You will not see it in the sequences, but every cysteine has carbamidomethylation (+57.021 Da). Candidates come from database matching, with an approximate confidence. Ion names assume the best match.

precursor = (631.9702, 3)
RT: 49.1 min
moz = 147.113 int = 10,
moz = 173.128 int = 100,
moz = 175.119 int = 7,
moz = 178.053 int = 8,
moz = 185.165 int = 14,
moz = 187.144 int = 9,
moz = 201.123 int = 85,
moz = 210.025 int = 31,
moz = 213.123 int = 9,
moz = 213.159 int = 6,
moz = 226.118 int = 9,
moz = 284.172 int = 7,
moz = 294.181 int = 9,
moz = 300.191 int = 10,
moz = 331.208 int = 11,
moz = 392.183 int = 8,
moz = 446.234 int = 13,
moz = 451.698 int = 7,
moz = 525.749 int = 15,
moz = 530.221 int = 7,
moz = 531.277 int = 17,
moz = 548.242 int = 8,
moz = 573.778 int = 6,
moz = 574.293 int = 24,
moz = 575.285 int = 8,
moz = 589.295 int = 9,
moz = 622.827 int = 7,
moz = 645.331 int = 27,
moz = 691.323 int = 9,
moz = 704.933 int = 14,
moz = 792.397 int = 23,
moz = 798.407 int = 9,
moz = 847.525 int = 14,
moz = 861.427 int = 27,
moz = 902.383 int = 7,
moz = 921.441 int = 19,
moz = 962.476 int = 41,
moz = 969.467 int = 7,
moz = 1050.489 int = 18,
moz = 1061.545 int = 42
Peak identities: 175.119 y1 +R, 331.208 y3 +VG, 446.234 y4 +D, 645.331 y6 +AQ, 792.397 y7 +F, 921.441 y8 +E, 573.778 y10^2+ +PQ, 201.123 b2 +LS, 173.128 a2, 226.118 internal-PQ
Proposed peptide: LSP(ox)PYSSPQEFAQDVGR
Estimated probability: 0.35
Also possible: LSPP(ox)YSSPQEFAQDVGR, probability 0.35
Positional isomers that this scan does not fully resolve.
Measured neutral mass: 1892.889 Da

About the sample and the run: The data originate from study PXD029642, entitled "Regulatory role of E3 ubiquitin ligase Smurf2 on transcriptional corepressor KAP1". Derived from Homo sapiens. Recorded for this sample: strain: HEK293T; material: cells; genotype: FLAG-KAP1 overexpression. The proteins had been digested by trypsin. Measured on Q Exactive (HCD).